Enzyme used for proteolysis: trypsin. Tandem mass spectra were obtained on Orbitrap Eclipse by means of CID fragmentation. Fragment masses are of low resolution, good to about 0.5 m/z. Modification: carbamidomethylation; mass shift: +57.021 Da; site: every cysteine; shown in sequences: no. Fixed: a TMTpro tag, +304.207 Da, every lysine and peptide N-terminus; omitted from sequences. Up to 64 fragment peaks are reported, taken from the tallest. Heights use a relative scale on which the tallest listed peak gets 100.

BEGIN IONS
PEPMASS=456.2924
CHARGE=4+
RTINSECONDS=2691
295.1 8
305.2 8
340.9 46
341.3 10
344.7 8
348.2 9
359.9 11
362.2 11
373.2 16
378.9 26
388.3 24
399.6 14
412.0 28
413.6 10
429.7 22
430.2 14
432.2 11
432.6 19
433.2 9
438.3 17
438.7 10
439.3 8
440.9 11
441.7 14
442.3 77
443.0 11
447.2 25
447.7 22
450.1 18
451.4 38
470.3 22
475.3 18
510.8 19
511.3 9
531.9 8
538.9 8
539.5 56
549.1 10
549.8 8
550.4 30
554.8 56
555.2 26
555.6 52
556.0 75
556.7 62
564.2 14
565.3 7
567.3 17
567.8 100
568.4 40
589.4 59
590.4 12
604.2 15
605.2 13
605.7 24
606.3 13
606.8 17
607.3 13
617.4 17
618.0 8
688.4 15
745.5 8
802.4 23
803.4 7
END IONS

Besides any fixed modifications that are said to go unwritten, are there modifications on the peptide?
No modifications to list.

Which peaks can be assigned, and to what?
y1 +K at 451.4, y2^2 +K at 442.3, y4^2 +GH at 539.5, y5^2 +G at 567.8, y6^2 +V at 617.4, b1 +G at 362.2, b2 +I at 475.3, b3 +N at 589.4, b4 +V at 688.4, b4^2 at 344.7, b5 +G at 745.5, b6 +G at 802.4, b7^2 +H at 470.3, b3 iso1 at 590.4, b6 iso1 at 803.4

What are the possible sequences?
GINVGGHKK
Assignment confidence: 99%

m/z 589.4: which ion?
That peak, m/z 589.4, is b3: the first 3 residues (GIN), charge 1+.

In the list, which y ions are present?
y1, y2, y4, y5 and y6.

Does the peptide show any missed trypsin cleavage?
1, after K8.